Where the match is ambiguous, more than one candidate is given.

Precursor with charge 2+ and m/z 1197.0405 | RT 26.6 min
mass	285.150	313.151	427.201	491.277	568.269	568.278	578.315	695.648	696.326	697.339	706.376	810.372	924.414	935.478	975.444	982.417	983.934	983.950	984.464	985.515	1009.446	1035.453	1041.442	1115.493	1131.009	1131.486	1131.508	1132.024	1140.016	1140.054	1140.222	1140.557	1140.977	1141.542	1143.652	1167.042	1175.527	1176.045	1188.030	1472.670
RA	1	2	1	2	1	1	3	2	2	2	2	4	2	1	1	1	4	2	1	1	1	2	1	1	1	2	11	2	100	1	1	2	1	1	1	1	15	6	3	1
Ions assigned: 491.277 [y5]; 578.315 [y6]; 706.376 [y7]; 935.478 [y9]; 983.950 [y21^2]; 1140.016 [y24^2]; 427.201 [b4]; 810.372 [b9]; 924.414 [b10]; 975.444 [y21-17^2]; 1131.009 [y24-18^2]; 1131.508 [y24-17^2]; 1188.030 [prec-18^2]; 313.151 [internal PNT]; 568.278 [internal PNTPAS]
Putative IDs:
- [Carbamyl]-APNTPASGANGDGSMSQTQSGSTVK	40%

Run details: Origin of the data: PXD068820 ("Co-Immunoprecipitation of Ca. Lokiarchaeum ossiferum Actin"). Sample organism: Candidatus Lokiarchaeum ossiferum. Mild formaldehyde crosslinking, detergent lysis, anti-Lokiactin or IgG magnetic-bead IP; on-bead LysC/trypsin digestion, C18 StageTips; nanoLC (Aurora C18, 60 min gradient) on timsTOF HT in DDA-PASEF mode; FragPipe label-free quantification. Recorded for this sample: material: formaldehyde-crosslinked cell lysate; treatment: IgG beads (control); extract: immunoprecipitation, on-bead digest. The peptides result from digestion with trypsin. Data acquired on timsTOF HT.